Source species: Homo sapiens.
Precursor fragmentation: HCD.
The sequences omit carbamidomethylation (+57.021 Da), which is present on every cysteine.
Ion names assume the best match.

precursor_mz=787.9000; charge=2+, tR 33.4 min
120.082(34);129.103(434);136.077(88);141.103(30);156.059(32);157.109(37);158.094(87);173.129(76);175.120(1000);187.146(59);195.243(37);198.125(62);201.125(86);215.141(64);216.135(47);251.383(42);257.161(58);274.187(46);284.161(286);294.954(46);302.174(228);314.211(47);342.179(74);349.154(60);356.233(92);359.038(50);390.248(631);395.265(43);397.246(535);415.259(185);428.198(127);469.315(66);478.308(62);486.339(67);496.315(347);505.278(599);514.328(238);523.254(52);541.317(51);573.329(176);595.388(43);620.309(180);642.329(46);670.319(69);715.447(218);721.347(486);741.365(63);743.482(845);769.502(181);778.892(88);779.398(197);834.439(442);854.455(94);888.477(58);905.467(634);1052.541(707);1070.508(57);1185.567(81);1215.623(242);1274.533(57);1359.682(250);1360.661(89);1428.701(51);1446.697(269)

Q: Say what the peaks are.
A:
120.082: immonium F
136.077: immonium Y
157.109: y1-H2O
158.094: y1-NH3
175.120: y1
187.146: internal-LT-CO
198.125: b2-H2O
215.141: internal-LT
216.135: b2
342.179: b4-H2O
390.248: y3
505.278: y4
523.254: b5
620.309: y5
642.329: a6
670.319: b6
721.347: y6
741.365: b7
778.892: p-H2O^2
779.398: p-NH3^2
834.439: y7
854.455: b8
905.467: y8
1052.541: y9
1070.508: b10
1185.567: b11
1215.623: y10
1359.682: y12
1428.701: y13-H2O
1446.697: y13

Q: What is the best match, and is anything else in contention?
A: KSGSYFALTDDSKR
How sure: 0.99
Not ruled out: none

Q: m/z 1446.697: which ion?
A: The ion observed at m/z 1446.697 is y13. It represents the last 13 residues (SGSYFALTDDSKR), charge 1+.

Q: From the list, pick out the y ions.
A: y1, y3, y4, y5, y6, y7, y8, y9, y10, y12 and y13.

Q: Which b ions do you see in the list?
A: b2, b5, b6, b7, b8, b10 and b11.

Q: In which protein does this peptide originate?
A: tRNA (guanine-N(7)-)-methyltransferase non-catalytic subunit WDR4 (WDR4, P57081), residues 71 to 84.